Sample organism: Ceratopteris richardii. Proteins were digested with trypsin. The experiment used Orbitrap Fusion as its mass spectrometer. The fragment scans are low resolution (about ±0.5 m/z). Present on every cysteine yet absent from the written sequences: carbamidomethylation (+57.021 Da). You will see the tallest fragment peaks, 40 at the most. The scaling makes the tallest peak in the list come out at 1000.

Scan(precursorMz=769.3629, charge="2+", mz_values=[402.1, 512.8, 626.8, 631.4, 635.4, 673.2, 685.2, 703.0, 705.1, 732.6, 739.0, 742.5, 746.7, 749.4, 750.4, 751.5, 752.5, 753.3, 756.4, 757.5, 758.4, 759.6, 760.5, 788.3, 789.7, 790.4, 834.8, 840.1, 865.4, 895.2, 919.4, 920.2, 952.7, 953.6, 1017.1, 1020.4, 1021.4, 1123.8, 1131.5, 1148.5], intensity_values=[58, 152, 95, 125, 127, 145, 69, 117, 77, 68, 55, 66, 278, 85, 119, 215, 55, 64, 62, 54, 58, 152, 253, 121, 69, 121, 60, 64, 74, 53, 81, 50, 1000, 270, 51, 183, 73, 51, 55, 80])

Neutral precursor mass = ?
1536.711 Da; that is (m/z − 1.00728) times 2.

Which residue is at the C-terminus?
K (lysine).

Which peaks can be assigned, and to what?
y11(2+) at 631.4; y6 at 673.2; b6 at 750.4; p-H2O(2+) at 760.5; y7 at 788.3; b7 at 865.4; y8 at 919.4; y8 13C at 920.2; y9 at 1020.4; y9 13C at 1021.4; y10 or b10 at 1148.5

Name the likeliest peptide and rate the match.
LYIQTMDPADENK [high, 99%]

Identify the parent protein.
Catalase (KP509_22G053600, A0A8T2S690), residues 269 to 281.

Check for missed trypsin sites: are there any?
No site was missed.